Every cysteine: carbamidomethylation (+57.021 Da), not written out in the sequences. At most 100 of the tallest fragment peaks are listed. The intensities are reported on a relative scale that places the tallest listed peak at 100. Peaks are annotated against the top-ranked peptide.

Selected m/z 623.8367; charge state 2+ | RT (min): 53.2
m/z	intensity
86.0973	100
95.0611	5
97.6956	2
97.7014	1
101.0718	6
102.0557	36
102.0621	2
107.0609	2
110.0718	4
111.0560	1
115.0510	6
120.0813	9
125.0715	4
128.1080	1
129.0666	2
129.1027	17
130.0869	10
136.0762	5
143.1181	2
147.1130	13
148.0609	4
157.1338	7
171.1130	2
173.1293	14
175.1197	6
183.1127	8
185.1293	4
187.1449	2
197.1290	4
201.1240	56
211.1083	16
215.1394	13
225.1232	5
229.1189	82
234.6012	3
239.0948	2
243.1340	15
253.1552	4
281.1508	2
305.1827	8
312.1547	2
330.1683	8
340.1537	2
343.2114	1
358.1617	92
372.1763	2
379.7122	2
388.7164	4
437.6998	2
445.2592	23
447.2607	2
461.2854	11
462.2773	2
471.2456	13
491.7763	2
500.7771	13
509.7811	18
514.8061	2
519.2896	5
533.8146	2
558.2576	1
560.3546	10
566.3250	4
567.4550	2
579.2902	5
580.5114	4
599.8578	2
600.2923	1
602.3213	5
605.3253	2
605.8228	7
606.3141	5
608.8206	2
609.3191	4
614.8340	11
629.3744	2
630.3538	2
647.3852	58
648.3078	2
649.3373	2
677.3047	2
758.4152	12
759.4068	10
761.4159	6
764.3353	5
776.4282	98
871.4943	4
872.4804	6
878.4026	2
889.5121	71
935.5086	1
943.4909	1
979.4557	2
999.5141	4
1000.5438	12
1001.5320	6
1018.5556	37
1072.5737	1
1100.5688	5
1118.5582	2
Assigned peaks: 147.1130 (y1) | 305.1827 (y3) | 461.2854 (y4) | 560.3546 (y5) | 647.3852 (y6) | 776.4282 (y7) | 388.7164 (y7^2) | 889.5121 (y8) | 445.2592 (y8^2) | 1018.5556 (y9) | 509.7811 (y9^2) | 566.3250 (y10^2) | 229.1189 (b2) | 358.1617 (b3) | 471.2456 (b4) | 600.2923 (b5) | 999.5141 (b9) | 1100.5688 (b10) | 129.1027 (y1-18) | 130.0869 (y1-17) | 629.3744 (y6-18) | 630.3538 (y6-17) | 758.4152 (y7-18) | 759.4068 (y7-17) | 379.7122 (y7-18^2) | 871.4943 (y8-18) | 872.4804 (y8-17) | 1000.5438 (y9-18) | 1001.5320 (y9-17) | 500.7771 (y9-18^2) | 211.1083 (b2-18) | 340.1537 (b3-18) | 201.1240 (a2) | 330.1683 (a3) | 614.8340 (precursor-18^2) | 215.1394 (int IE-28) | 225.1232 (int IE-18) | 243.1340 (int IE) | 343.2114 (int SVR) | 372.1763 (int ELE) | 86.0973 (imm. L/I) | 102.0557 (imm. E)
Proposed peptide: (fo)-SIELESVRGTK
Match confidence: 0.55
Other contenders: S(fo)IELESVRGTK, probability 0.30
These differ only in where the modification sits.
Precursor neutral mass: 1245.659 Da

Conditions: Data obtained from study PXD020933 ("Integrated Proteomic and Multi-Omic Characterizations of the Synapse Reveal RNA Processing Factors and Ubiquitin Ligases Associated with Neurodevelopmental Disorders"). The study covers Homo sapiens and Mus musculus. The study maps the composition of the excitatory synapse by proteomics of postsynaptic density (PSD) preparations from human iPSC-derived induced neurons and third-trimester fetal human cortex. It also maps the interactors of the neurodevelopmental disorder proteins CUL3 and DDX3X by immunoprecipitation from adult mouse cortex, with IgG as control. PSD fractionation (sucrose/Triton/deoxycholate) or antibody immunoprecipitation from cortex lysate; SDS-PAGE, gel slices trypsin-digested, peptides extracted, stage-tip desalting; nanoLC (EASY-nLC1200) on Q Exactive Plus Orbitrap. Conditions of this sample: material: cortex; genotype: wild type; treatment: immunoprecipitation with anti-CUL3; time: adult; extract: immunoprecipitate. Peptides were generated by digestion with trypsin. Spectra were acquired by HCD fragmentation.